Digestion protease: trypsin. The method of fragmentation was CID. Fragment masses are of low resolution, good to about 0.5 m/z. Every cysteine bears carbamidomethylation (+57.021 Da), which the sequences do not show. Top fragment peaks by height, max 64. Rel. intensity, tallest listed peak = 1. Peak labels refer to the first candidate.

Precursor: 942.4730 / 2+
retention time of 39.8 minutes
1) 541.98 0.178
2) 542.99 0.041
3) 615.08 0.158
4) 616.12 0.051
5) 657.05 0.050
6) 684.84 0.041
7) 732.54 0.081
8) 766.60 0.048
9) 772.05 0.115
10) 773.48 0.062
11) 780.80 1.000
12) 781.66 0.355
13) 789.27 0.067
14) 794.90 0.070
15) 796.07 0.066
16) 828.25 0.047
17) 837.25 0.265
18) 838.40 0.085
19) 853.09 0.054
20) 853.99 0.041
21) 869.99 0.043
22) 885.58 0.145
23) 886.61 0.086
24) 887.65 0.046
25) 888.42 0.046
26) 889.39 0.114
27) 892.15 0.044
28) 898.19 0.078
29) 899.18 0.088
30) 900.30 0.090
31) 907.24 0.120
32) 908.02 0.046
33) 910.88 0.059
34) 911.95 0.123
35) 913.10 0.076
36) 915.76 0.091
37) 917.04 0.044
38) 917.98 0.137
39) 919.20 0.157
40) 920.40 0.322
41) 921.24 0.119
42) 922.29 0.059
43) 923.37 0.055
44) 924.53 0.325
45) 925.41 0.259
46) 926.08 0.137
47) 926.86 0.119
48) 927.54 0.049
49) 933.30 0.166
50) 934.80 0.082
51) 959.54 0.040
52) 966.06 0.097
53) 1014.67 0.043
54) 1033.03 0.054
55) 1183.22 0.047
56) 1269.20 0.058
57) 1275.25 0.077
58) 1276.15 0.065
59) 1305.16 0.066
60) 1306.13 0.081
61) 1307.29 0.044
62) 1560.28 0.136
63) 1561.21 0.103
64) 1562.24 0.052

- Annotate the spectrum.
  - 615.08: y6
- 917.98: y9
- 1033.03: y10
- 1305.16: y13
- 1560.28: y16
- 780.80: y16^2
- 837.25: y17^2
- 885.58: y18^2
- 966.06: b10
- 1269.20: b13
- 772.05: y8-NH3
- 933.30: precursor-H2O^2
- 616.12: y6 iso1
- 1561.21: y16 iso1

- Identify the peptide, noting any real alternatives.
  IPLPSAGSQDESSPVNSAK (very high, 99%)

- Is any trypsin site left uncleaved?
  It has none.

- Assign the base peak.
  m/z 780.80 is due to y16^2, that is, the last 16 residues (PSAGSQDESSPVNSAK), charge 2+.

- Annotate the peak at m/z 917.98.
  The peak at m/z 917.98 comes from y9, that is, the last 9 residues (ESSPVNSAK), charge 1+.

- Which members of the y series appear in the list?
  y6, y9, y10, y13, y16, y17 and y18.